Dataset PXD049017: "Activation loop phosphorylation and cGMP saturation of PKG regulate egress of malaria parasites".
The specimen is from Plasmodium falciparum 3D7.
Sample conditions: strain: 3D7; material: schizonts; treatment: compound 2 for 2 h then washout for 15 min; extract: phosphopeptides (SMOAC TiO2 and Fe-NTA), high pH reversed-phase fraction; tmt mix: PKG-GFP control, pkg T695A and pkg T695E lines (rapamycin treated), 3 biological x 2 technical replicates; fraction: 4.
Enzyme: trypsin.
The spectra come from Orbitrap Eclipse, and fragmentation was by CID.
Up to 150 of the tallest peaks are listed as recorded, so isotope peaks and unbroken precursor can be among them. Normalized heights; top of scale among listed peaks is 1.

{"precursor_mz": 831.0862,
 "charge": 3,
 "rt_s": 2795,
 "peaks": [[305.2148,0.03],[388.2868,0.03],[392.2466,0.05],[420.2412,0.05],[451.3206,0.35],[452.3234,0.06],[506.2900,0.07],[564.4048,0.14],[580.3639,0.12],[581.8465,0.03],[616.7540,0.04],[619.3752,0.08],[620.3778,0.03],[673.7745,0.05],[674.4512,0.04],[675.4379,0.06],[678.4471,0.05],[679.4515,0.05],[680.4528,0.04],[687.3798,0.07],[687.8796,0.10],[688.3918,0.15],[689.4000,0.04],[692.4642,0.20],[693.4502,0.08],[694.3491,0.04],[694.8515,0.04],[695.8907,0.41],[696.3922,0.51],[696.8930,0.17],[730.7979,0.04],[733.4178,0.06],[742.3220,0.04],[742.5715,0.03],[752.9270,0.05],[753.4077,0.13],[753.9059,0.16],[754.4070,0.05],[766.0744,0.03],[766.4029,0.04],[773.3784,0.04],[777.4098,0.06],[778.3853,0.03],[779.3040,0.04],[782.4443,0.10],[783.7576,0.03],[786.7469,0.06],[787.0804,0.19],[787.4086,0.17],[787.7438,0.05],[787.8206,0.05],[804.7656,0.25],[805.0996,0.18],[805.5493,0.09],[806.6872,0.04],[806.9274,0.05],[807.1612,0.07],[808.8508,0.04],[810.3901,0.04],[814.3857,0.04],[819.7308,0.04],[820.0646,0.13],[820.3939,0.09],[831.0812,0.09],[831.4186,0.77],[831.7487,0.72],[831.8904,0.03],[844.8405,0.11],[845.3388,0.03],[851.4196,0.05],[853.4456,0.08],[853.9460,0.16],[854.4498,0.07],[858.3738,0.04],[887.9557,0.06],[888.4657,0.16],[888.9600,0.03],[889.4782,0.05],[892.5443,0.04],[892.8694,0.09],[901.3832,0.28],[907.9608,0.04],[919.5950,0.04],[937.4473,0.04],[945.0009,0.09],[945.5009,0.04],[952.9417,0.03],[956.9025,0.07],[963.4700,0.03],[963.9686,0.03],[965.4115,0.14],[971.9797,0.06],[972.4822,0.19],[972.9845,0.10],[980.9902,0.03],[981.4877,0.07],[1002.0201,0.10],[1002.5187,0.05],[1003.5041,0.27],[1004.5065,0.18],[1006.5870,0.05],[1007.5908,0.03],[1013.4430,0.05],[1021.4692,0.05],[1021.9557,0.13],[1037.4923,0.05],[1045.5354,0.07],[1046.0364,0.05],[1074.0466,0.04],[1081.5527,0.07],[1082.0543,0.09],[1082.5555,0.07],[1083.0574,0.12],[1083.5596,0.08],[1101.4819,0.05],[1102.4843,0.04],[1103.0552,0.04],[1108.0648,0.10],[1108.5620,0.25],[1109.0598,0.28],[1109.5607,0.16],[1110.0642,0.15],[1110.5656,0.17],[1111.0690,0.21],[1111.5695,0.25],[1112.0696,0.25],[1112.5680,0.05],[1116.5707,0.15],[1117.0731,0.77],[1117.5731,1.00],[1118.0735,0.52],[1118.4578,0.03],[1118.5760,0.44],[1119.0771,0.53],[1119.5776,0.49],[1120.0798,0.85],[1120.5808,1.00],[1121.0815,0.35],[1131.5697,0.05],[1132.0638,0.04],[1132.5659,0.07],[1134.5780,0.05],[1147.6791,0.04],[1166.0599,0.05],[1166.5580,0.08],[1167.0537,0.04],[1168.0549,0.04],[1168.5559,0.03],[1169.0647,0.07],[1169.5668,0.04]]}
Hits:
1. (+304.21)-SNIS(+79.97)AEDNNRNAQLEK(+304.21) [almost certain, 99%]
Mods: a TMTpro tag on the N-terminus, phosphorylation on S4 and a TMTpro tag on K16; Elemental formula: C87[13C]14H170N27[15N]4O39P; Calculated monoisotopic mass: 2490.2361 Da; Precursor error: +0.3 ppm; Matched intensity: 20%; Cleavages seen: 12 of 15; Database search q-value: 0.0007; Source protein: S-adenosylmethionine decarboxylase/ornithine decarboxylase (PF3D7_1033100, Q8IJ77); Protein's organism: Plasmodium falciparum; Neutral mass: 2490.237 Da; Stretches of unproven order: A5-E6, A12-Q13
Interpreted peaks:
  305.2148 tag ion
  392.2466 b1
  451.3206 y1
  452.3234 y1 isotope
  506.2900 b2
  580.3639 y2
  581.8465 y7++
  619.3752 b3
  620.3778 b3 isotope
  675.4379 y3-H2O
  687.3798 y9-NH3++
  687.8796 y9-NH3++ isotope
  688.3918 b4-H3PO4
  689.4000 b4-H3PO4 isotope
  693.4502 y3
  694.3491 b10-H3PO4++
  694.8515 b10-H3PO4++ isotope
  695.8907 y9++
  696.3922 y9++ isotope
  696.8930 y9++ 2nd isotope
  753.4077 y10++
  753.9059 y10++ isotope
  754.4070 y10++ 2nd isotope
  853.4456 y12++
  853.9460 y12++ isotope
  854.4498 y12++ 2nd isotope
  887.9557 y13-H3PO4++
  892.5443 y5
  971.9797 b15-H3PO4++
  1003.5041 b7-H3PO4
  1004.5065 b7-H3PO4 isotope
  1006.5870 y6
  1007.5908 y6 isotope
  1101.4819 b7
  1102.4843 b7 isotope